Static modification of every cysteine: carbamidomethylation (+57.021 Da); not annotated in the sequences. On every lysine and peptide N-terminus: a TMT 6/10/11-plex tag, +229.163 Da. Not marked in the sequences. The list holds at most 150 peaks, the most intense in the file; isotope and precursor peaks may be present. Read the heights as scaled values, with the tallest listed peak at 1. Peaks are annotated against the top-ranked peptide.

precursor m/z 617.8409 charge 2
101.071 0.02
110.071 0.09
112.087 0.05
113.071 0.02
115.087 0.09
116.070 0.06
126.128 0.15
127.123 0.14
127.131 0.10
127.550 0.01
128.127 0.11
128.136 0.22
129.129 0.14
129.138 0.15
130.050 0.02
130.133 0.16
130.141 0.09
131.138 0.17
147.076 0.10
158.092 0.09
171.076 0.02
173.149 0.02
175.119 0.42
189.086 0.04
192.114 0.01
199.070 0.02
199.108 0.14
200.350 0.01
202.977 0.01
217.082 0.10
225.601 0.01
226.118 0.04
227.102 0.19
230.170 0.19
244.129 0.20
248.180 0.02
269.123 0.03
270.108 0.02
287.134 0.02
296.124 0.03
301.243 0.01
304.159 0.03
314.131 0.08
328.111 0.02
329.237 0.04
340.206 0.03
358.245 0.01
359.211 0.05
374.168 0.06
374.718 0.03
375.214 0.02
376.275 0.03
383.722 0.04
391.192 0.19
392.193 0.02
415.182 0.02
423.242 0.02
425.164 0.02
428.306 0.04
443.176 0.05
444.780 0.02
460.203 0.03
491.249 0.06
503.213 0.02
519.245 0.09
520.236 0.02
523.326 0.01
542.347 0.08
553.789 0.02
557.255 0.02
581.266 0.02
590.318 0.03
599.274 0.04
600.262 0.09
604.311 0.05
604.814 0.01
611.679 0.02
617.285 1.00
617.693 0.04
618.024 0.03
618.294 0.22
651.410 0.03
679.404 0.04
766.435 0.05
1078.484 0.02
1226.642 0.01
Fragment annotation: y1 +Q = 147.08; y2 +P = 244.13; b1 +V = 329.24; b2 +V = 428.31; b3 +N = 542.35; b4 +H = 679.40; b4^2+ = 340.21; b5 +S = 766.44; b5^2+ = 383.72; y2-H2O = 226.12; y2-NH3 = 227.10; b5-H2O^2+ = 374.72; b5-NH3^2+ = 375.21; b6-H2O^2+ = 423.24; a1 = 301.24; a4 = 651.41; Q immonium = 101.07; H immonium = 110.07; intact tag = 230.17; reporter = 126.13; reporter = 127.12; reporter = 127.13; reporter = 128.13; reporter = 128.14; reporter = 129.13; reporter = 129.14; reporter = 130.13; reporter = 130.14; reporter = 131.14
Interpretation: VVNHSPQPQ [0.99]
Modifications: only the fixed ones | Chemical formula: C51[13C]4H88N15[15N]O16 | Theoretical neutral mass: 1233.6669 Da | Precursor error: +0.3 ppm | Protein: Inter-alpha-trypsin inhibitor heavy chain 2 (ITIH2, A0AAA9RW75) | Location: 167-175 | Taxon: Bos taurus | Measured neutral mass: 1233.667 Da | Termini: one end was not made by the enzyme

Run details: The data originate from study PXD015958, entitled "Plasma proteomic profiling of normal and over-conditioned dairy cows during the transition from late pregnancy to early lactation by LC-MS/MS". Sampled organism(s): Bos taurus. Experimental condition: strain: Holstein; material: blood plasma. Digest: trypsin. The peptides were measured on Q Exactive Plus.